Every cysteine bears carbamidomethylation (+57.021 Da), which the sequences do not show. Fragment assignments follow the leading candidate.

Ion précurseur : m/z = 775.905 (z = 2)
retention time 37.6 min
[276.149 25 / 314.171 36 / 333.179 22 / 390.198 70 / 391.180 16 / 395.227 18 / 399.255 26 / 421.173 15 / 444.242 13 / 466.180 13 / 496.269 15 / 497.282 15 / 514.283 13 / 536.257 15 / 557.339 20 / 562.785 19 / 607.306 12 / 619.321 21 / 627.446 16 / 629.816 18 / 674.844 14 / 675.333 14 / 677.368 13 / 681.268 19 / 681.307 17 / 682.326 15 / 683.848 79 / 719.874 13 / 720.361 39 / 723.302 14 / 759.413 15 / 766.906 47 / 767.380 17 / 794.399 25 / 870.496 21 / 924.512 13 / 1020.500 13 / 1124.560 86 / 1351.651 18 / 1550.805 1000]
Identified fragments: 314.171 is b3; 390.198 is y3; 444.242 is int(ISDK); 496.269 is b5-18; 514.283 is b5; 562.785 is y9^2; 619.321 is y10^2; 629.816 is b11-17^2; 674.844 is y11-18^2; 675.333 is y11-17^2; 683.848 is y11^2; 766.906 is precursor-18^2; 767.380 is precursor-17^2; 794.399 is y6; 870.496 is b8; 1020.500 is y8-17; 1124.560 is y9; 1550.805 is precursor
Sequence: LAEISDKLYQNEK
Confidence: 99%
Modifications: none; Calculated mass: 1549.7988 Da; Intensity explained: 80%; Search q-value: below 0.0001; Observed mass: 1549.795 Da; Order taken from the database: L1-A2, D6-K7, Y9-Q10, N11-K13

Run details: The sample was taken from Flavobacterium johnsoniae. The sample: medium: CYE medium. Digestion: trypsin. Instrument used: timsTOF Pro.